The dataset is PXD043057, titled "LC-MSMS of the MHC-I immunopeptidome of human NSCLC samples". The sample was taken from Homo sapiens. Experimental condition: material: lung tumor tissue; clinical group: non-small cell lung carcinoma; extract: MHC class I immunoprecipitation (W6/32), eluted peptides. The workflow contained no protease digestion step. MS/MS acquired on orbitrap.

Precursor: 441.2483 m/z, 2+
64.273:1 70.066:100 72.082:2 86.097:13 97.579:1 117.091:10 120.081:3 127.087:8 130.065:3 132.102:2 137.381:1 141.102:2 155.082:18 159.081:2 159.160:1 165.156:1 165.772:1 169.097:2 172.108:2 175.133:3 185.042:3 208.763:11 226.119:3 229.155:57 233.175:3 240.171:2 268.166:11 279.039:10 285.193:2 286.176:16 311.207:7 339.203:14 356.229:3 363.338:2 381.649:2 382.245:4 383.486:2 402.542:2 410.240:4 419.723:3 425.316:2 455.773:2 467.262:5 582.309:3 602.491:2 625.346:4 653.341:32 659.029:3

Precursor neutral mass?
880.482 Da, i.e. (m/z − 1.00728) × 2.

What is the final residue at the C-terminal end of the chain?
Residue: leucine or isoleucine (L/I).

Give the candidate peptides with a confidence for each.
APGLAWGPL
Match confidence: 99%

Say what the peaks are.
70.066 P immonium
229.155 y2+
653.341 b7+
155.082 internal PG
286.176 y3+
339.203 b4+
86.097 L/I immonium
268.166 y3-H2O+
127.087 internal PG-CO
311.207 a4+
410.240 b5+
625.346 a7+
382.245 a5+
226.119 b3+
132.102 y1+
141.102 a2+
169.097 b2+

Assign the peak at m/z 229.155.
Identity of m/z 229.155: y2+ - the last 2 residues (PL), charge 1+.

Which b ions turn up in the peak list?
b2, b3, b4, b5 and b7.

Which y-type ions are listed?
y1, y2 and y3.

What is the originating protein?
Tumor necrosis factor receptor superfamily member 3 (LTBR, P36941), residues 9 to 17.